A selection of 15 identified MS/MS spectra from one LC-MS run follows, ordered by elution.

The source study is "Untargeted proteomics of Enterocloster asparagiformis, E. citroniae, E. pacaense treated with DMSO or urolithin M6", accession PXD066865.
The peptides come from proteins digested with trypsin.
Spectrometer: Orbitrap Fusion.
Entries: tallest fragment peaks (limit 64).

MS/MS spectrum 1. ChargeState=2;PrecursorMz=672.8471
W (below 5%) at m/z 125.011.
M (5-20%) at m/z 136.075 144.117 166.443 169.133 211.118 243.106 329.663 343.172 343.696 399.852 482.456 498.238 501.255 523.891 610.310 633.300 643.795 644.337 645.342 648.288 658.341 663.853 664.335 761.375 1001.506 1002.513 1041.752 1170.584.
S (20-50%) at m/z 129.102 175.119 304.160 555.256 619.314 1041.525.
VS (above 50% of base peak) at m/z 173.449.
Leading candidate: ARDQLIGSAEER
Confidence: 90%
Chemical formula: C54H93N19O21 | Error: +0.2 ppm
Assigned peaks:
1041.53,b10+
304.16,y2+
175.12,y1+
1002.51,y9+
664.34,precursor-NH3++
211.12,b2-NH3+
343.17,b3+
648.29,y6+
1170.58,b11+
761.38,y7+

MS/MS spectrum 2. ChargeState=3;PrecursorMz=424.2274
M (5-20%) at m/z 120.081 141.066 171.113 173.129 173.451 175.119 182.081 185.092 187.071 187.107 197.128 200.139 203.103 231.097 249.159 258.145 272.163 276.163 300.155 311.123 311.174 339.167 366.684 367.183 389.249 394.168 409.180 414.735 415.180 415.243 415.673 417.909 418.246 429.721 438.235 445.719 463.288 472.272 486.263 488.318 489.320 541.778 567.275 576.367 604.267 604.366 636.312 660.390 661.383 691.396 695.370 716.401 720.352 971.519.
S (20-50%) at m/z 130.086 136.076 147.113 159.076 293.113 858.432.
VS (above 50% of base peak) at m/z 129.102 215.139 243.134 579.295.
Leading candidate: IGEIYKEYQK
Confidence: 99%
Chemical formula: C59H91N13O18 | Error: -0.1 ppm
Assigned peaks:
579.30,y9++
129.10,y1-H2O+
858.43,y6+
130.09,y1-NH3+
147.11,y1+
136.08,immonium Y
567.28,y4+
695.37,y5+
486.26,y7++
300.16,b3+
258.15,y2-NH3+
971.52,y7+
429.72,y6++
438.24,y3+
272.16,a3+
171.11,b2+
541.78,y8-H2O++

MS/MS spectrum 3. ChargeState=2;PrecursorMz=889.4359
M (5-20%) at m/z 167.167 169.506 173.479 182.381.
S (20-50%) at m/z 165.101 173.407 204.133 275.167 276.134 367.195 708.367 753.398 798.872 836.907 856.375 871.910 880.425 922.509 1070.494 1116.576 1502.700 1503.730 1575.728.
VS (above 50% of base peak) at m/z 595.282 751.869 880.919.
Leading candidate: FQGGSNAGHTIINNYGK
Confidence: 90%
Chemical formula: C77H116N24O25 | Error: +1.6 ppm
Assigned peaks:
880.92,precursor-NH3++
751.87,y15++
595.28,y5+
276.13,b2+
1116.58,y10+
367.20,y3+
204.13,y2+
922.51,y8+
1070.49,b11+
880.43,precursor-H2O++
708.37,y6+
856.38,b9+

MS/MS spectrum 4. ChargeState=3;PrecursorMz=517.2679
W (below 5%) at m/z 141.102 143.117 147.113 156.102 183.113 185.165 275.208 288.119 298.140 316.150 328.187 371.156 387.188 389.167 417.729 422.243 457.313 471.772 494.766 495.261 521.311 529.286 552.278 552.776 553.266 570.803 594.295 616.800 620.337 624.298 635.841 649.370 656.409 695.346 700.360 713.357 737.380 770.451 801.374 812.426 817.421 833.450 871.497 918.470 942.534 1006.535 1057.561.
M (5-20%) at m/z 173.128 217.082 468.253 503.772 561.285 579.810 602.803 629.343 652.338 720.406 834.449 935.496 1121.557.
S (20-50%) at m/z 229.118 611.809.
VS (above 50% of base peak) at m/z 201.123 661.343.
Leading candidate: DIVTDATNAQVM[Oxidation]KK
Confidence: 99%
Chemical formula: C64H112N18O24S | Error: +0.1 ppm
Assigned peaks:
201.12,a2+
661.34,y12++
611.81,y11++
229.12,b2+
561.29,y10++
629.34,y12-CH4SO++
503.77,y9++
834.45,y7+
579.81,y11-CH4SO++
935.50,y8+
652.34,y12-H2O++
720.41,y6+
1121.56,y10+
602.80,y11-H2O++
468.25,y8++
217.08,int. TD
649.37,y5+
422.24,y3+
288.12,int. TDA
316.15,int. VTD
770.45,y7-CH4SO+
1006.54,y9+
529.29,y10-CH4SO++
521.31,y4+
871.50,y8-CH4SO+
147.11,y1+
817.42,y7-NH3+
1057.56,y10-CH4SO+
328.19,b3+
471.77,y9-CH4SO++
275.21,y2+
298.14,int. VTD-H2O
942.53,y9-CH4SO+
656.41,y6-CH4SO+
417.73,y7++
387.19,int. VTDA
494.77,y9-H2O++
389.17,int. TDAT
918.47,y8-NH3+
552.78,y10-NH3++
495.26,y9-NH3++
457.31,y4-CH4SO+
552.28,y10-H2O++

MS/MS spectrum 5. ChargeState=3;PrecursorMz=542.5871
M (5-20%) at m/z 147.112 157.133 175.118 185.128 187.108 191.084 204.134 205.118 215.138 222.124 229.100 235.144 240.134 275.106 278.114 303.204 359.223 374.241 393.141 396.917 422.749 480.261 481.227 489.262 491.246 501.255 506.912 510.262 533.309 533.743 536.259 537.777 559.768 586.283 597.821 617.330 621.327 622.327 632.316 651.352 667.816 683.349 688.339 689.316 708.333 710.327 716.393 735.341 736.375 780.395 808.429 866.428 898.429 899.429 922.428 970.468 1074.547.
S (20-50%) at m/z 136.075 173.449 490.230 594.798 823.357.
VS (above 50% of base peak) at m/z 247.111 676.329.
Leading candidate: C[+58.0055]IYNDDKVNEAVGK
Confidence: 90%
Assigned peaks:
247.11,a2+
676.33,y12++
136.08,immonium Y
594.80,y11++
204.13,y2+
617.33,y6+
147.11,y1+
275.11,b2+
716.39,y7+
480.26,y9++
537.78,y10++
1074.55,y10+
278.11,int. YN
667.82,y12-NH3++
303.20,y3+
393.14,int. YND
586.28,y11-NH3++
187.11,y2-NH3+
374.24,y4+
422.75,y8++

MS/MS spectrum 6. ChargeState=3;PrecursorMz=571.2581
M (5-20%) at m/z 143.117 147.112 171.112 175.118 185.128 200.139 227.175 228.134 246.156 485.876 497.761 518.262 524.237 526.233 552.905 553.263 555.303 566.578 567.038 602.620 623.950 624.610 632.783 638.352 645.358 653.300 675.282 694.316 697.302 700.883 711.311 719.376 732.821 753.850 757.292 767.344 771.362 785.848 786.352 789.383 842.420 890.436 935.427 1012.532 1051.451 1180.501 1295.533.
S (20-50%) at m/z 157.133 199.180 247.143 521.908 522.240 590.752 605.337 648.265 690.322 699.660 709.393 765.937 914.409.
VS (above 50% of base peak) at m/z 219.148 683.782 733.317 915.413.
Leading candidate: FVVADEC[+58.0055]TVHENYK
Confidence: 90%
Assigned peaks:
733.32,y12++
219.15,a2+
683.78,y11++
522.24,y13+++
247.14,b2+
690.32,y5+
648.27,y10++
590.75,y9++
1051.45,y8+
147.11,y1+
890.44,y7+
526.23,y8++
553.26,y4+
1295.53,y10+
1180.50,y9+
789.38,y6+

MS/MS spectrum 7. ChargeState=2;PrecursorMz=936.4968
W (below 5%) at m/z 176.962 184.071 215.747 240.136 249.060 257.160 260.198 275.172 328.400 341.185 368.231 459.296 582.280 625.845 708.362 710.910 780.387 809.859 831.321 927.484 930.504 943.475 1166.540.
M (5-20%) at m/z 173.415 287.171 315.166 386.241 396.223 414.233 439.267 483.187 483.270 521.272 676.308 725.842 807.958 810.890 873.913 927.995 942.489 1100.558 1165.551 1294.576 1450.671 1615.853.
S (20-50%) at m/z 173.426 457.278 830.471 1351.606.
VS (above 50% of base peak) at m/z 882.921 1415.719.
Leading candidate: KQTVPFAGTPEQEAQLK
Confidence: 90%
Chemical formula: C83H134N22O27 | Error: +0.1 ppm
Assigned peaks:
1415.72,y13+
457.28,b4+
942.49,y8+
1100.56,y10+
439.27,b4-H2O+
927.48,precursor-H2O++
708.36,y13++
341.19,b3-NH3+
260.20,y2+
930.50,b9+
459.30,y4+
257.16,b2+
240.14,b2-NH3+

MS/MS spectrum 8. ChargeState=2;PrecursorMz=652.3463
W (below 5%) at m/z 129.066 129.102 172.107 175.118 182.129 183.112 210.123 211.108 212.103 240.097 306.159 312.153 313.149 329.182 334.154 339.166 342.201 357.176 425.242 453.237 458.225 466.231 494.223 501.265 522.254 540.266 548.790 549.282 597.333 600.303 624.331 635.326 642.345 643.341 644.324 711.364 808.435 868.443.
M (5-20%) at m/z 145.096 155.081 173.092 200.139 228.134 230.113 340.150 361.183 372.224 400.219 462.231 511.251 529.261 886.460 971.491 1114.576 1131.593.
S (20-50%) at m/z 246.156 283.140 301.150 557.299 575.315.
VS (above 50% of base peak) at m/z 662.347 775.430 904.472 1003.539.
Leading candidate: ATQVELSLTDAR
Confidence: 99%
Chemical formula: C54H94N16O21 | Error: +0.1 ppm
Assigned peaks:
904.47,y8+
662.35,y6+
775.43,y7+
1003.54,y9+
246.16,y2+
283.14,b3-H2O+
557.30,y5-H2O+
301.15,b3+
575.32,y5+
462.23,y4+
400.22,b4+
155.08,b2-H2O+
361.18,y3+
1131.59,y10+
886.46,y8-H2O+
529.26,b5+
200.14,int. QV-CO
173.09,b2+
228.13,int. QV
372.22,a4+
230.11,int. TQ
511.25,b5-H2O+
1114.58,y10-NH3+
145.10,a2+
212.10,int. TQ-H2O
175.12,y1+
643.34,precursor-H2O++
357.18,int. QVE
329.18,int. TQV
501.27,a5+
711.36,b7-H2O+
642.35,b6+
624.33,b6-H2O+
342.20,int. VEL
339.17,int. QVE-H2O
458.23,int. TQVE

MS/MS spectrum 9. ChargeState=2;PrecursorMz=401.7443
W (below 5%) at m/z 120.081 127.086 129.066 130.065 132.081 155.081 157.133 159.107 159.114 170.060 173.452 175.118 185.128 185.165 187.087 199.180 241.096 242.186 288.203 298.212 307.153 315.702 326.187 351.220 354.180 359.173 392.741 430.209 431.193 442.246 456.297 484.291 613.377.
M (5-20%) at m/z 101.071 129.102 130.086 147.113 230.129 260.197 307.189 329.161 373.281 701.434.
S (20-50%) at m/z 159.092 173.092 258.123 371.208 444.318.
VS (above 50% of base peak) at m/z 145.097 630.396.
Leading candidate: TAWALLK
Confidence: 99%
Chemical formula: C39H63N9O9 | Error: -1.0 ppm
Assigned peaks:
145.10,a2+
630.40,y5+
173.09,b2+
371.21,int. WAL
258.12,int. AW
444.32,y4+
159.09,immonium W
260.20,y2+
373.28,y3+
307.19,y5-NH3++
147.11,y1+
701.43,y6+
129.10,y1-H2O+
130.09,y1-NH3+
329.16,int. AWA
230.13,int. AW-CO
484.29,int. WALL
185.13,int. AL
242.19,y2-H2O+
298.21,int. ALL
442.25,int. AWAL
430.21,b4+
315.70,y5++
157.13,int. AL-CO
392.74,precursor-H2O++
359.17,b3+
155.08,b2-H2O+
351.22,y6++

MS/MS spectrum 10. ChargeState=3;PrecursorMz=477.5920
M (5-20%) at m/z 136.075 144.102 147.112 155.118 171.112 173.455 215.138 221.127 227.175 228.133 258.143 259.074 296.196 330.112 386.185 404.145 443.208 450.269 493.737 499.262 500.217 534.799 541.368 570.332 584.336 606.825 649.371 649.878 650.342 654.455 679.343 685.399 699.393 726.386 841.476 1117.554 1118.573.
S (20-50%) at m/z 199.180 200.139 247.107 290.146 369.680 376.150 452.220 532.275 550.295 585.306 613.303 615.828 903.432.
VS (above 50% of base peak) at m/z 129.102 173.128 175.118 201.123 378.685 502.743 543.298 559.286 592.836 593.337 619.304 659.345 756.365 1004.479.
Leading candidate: LSIITFHSLEDR
Confidence: 99%
Chemical formula: C64H103N17O20 | Error: -1.6 ppm
Assigned peaks:
559.29,y9++
756.37,y6+
1004.48,y8+
502.74,y8++
619.30,y5+
173.13,a2+
659.35,y11++
378.69,y6++
201.12,b2+
175.12,y1+
903.43,y7+
615.83,y10++
199.18,int. II-CO
452.22,y7++
290.15,y2+
369.68,y6-H2O++
532.28,y4+
1117.55,y9+
296.20,b3-H2O+
215.14,int. IT
227.18,int. II
650.34,y11-H2O++
606.83,y10-H2O++
386.19,int. TFH
493.74,y8-H2O++

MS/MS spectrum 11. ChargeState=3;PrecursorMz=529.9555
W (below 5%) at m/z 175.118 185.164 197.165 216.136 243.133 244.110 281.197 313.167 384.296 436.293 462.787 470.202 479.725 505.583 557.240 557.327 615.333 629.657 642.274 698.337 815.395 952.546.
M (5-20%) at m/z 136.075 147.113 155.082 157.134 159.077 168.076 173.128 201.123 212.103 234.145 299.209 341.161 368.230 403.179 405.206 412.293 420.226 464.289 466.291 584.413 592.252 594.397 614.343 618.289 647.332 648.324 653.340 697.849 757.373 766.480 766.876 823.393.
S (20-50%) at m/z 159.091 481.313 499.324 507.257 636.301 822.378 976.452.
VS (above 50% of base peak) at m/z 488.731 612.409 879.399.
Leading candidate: KGIISLPGWESWSK
Confidence: 99%
Chemical formula: C75H114N18O20 | Error: -0.6 ppm
Assigned peaks:
488.73,y8++
612.41,b6+
879.40,y7+
976.45,y8+
499.32,b5+
636.30,y5+
159.09,immonium W
822.38,y6+
507.26,y4+
481.31,b5-H2O+
766.48,b8+
234.15,y2+
584.41,a6+
594.40,b6-H2O+
412.29,b4+
155.08,int. PG
147.11,y1+
420.23,y3+
403.18,y6-NH3++
341.16,int. PGW
618.29,y5-H2O+
299.21,b3+
201.12,int. IS
173.13,int. IS-CO
470.20,int. PGWE
557.24,int. PGWES
384.30,a4+
216.14,y2-H2O+
281.20,b3-H2O+
244.11,int. GW
479.73,y8-H2O++

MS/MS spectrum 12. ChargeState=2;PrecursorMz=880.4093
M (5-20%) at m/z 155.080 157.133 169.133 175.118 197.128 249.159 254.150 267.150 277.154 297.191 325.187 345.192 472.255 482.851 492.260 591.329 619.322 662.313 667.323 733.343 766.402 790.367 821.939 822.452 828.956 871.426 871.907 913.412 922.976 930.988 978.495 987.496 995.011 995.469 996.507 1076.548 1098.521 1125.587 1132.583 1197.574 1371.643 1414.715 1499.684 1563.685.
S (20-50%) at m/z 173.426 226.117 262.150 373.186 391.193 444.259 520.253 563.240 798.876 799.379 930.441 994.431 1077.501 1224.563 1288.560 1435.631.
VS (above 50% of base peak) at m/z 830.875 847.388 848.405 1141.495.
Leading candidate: VPGAFFFM[Oxidation]GGAVGDESR
Confidence: 99%
Chemical formula: C79H114N20O24S | Error: +0.3 ppm
Assigned peaks:
830.88,y16++
848.41,precursor-CH4SO++
847.39,y9+
1141.50,y11+
1288.56,y12+
994.43,y10+
1077.50,y11-CH4SO+
373.19,y3-H2O+
563.24,y5+
799.38,y16-CH4SO++ isotope
798.88,y16-CH4SO++
1224.56,y12-CH4SO+
226.12,int. PGA
1435.63,y13+
391.19,y3+
520.25,int. PGAFF
262.15,y2+
444.26,a5+
472.26,b5+
325.19,b4+
662.31,y6+
790.37,y8+
667.32,int. PGAFFF
619.32,b6+
591.33,a6+
1563.69,y15+
297.19,a4+
254.15,b3+
1197.57,b12+
175.12,y1+
197.13,b2+
733.34,y7+
155.08,int. PG
169.13,a2+
1499.68,y15-CH4SO+

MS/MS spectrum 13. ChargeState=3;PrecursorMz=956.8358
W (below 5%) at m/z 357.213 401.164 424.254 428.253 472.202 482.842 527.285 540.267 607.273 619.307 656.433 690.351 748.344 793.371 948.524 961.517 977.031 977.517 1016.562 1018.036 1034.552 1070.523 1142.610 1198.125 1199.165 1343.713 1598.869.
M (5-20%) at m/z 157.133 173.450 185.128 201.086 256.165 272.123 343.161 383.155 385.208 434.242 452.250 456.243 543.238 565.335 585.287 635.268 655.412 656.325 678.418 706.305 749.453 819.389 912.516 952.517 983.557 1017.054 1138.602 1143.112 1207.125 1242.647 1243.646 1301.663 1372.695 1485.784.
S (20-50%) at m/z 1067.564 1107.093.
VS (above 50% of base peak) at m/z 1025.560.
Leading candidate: AIAEAEAYPGPSLIIAYAPC[+58.0055]INHGIKK
Confidence: 90%
Assigned peaks:
1025.56,y19++
1107.09,y20++
1067.56,y9+
1138.60,y10+
1372.70,y12+
565.34,int. PGPSLI
1485.78,y13+
1301.66,y11+
272.12,int. AEA
1143.11,y21++ isotope
385.21,b4+
656.33,b7+
201.09,int. AE
585.29,b6+
1207.13,y22++
157.13,a2+
1017.05,y19-NH3++
819.39,b8+
185.13,b2+
452.25,int. PGPSL
456.24,b5+
1242.65,y23++
256.17,b3+
1142.61,y21++
1598.87,y14+
948.52,y17++
1198.13,y22-H2O++
357.21,a4+
1016.56,y19-H2O++
977.03,y18++
401.16,int. AEAE
1070.52,b11+
428.25,a5+

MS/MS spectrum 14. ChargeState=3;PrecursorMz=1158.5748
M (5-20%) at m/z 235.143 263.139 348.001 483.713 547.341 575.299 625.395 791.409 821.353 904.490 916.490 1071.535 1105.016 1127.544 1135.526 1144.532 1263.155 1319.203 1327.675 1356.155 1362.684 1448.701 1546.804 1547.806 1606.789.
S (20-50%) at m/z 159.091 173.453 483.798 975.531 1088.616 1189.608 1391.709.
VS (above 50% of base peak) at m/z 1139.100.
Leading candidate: VYWEDGAQFTPPHDKGVTEEVLAIEDLSTVK
Confidence: 90%
Chemical formula: C157H237N37O52 | Error: -0.4 ppm
Assigned peaks:
1139.10,y21++
1189.61,y22++
975.53,y9+
1088.62,y10+
159.09,immonium W
1547.81,y14+ isotope
547.34,y5+
1263.16,y23++
1546.80,y14+
235.14,a2+
791.41,y7+
904.49,y8+
263.14,b2+
1448.70,y27++
1362.68,y25++
821.35,b7+
1135.53,b20-NH3++

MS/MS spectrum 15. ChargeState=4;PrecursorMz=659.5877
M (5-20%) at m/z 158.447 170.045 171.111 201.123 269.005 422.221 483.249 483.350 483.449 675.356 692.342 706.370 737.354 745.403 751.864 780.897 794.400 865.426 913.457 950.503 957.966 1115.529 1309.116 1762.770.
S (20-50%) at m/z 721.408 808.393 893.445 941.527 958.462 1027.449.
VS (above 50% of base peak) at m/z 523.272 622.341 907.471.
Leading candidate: AAFEEAEHAAKFAELLGEVVTSSTK
Confidence: 90%
Chemical formula: C117H183N29O40 | Error: +1.5 ppm
Assigned peaks:
622.34,y6+
907.47,y9+
523.27,y5+
721.41,y7+
1027.45,b10+
958.46,b18++ isotope
808.39,b15++
893.45,b17++
422.22,y4+
957.97,b18++
201.12,int. VT
171.11,int. LG